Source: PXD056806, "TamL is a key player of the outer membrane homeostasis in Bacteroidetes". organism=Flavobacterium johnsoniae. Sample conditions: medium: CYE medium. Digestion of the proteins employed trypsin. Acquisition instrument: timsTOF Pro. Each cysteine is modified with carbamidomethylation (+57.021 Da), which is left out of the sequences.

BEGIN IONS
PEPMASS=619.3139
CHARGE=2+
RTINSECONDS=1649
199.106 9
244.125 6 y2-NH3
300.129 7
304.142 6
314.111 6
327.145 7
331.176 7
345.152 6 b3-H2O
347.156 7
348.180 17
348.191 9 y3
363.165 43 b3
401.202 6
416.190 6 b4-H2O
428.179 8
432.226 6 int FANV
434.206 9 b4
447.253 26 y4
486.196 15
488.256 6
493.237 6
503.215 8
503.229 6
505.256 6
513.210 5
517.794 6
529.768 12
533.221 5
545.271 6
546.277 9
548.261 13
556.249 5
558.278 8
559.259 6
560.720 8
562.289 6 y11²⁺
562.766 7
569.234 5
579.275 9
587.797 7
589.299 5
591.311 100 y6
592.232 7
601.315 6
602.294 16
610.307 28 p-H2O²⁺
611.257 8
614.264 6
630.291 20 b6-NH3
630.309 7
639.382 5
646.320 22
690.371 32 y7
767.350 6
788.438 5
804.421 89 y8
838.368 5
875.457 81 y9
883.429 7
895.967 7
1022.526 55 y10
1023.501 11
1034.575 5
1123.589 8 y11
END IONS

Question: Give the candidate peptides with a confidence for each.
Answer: NTFANVGSVSNK 99%